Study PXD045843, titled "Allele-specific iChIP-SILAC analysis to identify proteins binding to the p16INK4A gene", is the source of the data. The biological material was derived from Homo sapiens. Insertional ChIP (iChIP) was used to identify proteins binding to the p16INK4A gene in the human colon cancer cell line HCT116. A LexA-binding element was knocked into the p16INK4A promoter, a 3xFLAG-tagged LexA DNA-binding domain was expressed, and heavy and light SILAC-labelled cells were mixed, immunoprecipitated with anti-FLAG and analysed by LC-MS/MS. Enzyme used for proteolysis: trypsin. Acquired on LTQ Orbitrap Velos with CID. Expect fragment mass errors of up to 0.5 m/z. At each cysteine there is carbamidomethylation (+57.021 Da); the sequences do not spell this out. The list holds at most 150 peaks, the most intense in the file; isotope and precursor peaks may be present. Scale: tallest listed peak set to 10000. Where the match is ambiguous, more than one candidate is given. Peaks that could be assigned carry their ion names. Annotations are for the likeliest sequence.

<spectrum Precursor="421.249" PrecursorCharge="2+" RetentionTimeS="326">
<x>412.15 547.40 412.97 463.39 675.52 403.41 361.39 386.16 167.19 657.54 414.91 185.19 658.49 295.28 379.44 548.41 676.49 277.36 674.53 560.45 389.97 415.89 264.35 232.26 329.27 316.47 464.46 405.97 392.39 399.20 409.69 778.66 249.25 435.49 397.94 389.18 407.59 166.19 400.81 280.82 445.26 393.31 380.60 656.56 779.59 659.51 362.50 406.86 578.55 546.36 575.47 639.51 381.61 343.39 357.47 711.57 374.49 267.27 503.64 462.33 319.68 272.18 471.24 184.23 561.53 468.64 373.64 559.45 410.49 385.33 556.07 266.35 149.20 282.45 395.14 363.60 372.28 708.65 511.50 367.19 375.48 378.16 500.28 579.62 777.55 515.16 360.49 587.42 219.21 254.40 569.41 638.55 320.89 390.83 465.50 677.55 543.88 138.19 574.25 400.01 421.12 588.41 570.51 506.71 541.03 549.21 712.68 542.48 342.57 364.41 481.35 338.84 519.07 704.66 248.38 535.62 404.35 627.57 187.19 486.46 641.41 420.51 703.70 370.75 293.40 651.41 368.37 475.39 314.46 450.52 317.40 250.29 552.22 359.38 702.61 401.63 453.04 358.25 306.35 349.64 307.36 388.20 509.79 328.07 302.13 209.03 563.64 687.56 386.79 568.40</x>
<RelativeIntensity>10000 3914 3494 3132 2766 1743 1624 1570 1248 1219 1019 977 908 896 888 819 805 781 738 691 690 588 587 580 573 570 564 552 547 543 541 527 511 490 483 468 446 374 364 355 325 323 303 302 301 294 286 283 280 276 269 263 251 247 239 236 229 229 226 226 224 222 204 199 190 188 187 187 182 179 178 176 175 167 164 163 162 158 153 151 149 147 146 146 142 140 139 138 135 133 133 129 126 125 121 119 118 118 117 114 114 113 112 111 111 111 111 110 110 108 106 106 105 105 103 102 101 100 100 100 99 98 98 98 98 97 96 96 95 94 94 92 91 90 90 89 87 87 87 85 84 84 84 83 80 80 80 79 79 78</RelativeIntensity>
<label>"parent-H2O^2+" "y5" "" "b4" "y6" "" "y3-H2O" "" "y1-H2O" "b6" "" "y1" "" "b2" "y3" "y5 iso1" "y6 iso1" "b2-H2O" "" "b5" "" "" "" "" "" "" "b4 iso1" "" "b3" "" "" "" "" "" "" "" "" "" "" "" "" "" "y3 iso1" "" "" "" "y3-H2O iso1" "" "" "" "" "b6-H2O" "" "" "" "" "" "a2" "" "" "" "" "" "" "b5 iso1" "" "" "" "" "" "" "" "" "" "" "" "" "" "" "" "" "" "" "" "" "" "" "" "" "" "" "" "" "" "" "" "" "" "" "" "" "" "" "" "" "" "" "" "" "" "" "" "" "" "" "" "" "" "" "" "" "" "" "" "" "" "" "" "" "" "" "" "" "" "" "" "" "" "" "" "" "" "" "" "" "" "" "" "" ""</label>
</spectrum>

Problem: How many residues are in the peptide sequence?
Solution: A total of 7 residues.

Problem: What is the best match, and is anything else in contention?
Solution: R(+10.01)QPAPPR(+10.01) - fairly confident

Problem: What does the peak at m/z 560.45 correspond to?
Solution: m/z 560.45, ion b5, the first 5 residues (RQPAP), charge 1+.

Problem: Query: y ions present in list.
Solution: y1, y3, y5 and y6.

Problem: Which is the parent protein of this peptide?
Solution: Large ribosomal subunit protein eL21 (RPL21, P46778), residues 130 to 136.

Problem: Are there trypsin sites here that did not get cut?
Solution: None present.